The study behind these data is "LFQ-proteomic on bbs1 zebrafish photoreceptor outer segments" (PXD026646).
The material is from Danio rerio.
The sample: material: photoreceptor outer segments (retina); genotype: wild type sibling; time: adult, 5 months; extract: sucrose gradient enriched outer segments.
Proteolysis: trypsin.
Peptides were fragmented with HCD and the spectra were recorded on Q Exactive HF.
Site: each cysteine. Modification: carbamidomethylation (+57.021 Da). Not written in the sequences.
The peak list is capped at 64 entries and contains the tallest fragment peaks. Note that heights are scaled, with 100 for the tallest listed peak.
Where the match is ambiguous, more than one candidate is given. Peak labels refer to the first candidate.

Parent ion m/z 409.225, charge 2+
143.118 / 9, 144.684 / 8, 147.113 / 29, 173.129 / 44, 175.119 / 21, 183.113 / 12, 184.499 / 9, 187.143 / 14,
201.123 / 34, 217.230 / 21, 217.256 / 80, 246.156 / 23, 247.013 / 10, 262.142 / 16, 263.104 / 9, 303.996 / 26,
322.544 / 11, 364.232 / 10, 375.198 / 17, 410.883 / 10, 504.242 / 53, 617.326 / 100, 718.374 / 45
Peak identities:
- 173.129: a2
- 175.119: y1
- 183.113: b2-H2O
- 201.123: b2
- 246.156: y2
- 375.198: y3
- 504.242: y4
- 617.326: y5
- 718.374: y6
Peptide call: VTIEEAR
Certainty: 0.99
Other possibilities: none
Monoisotopic mass: 816.4341 Da; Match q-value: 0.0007; Protein: choline-phosphate cytidylyltransferase (pcyt1aa, A0A8M9Q8R8); Location: 59-65; Order taken from the database: none